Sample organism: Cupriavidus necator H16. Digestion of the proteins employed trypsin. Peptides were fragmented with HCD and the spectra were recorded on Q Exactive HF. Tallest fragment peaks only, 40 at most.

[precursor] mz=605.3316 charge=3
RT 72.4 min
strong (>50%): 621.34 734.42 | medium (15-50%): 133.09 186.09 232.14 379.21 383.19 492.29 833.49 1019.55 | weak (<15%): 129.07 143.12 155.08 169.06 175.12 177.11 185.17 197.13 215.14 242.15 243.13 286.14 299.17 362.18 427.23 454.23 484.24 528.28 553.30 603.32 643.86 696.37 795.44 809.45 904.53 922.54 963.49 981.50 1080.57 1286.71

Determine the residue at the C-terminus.
R = arginine.

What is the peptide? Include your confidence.
GQLQTPGIDAVLELFGR
Posterior probability: 99%
Competing matches: none in contention

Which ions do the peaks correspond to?
ion	m/z
y6	734.42
y5	621.34
b2	186.09
y4	492.29
y3	379.21
y9	1019.55
int(PGID)	383.19
y7	833.49
y2	232.14
b3	299.17
y1	175.12
b8	795.44
b10	981.50
b2-NH3	169.06
int(LE)	243.13
y8	904.53
b5	528.28
int(PGIDA)	454.23
int(LE-CO)	215.14
b10-H2O	963.49
int(QL)	242.15
int(PGIDAV)	553.30
y12++	643.86
y12	1286.71
y3-NH3	362.18
int(PG)	155.08
b4	427.23
b11	1080.57
int(GID)	286.14
y5-H2O	603.32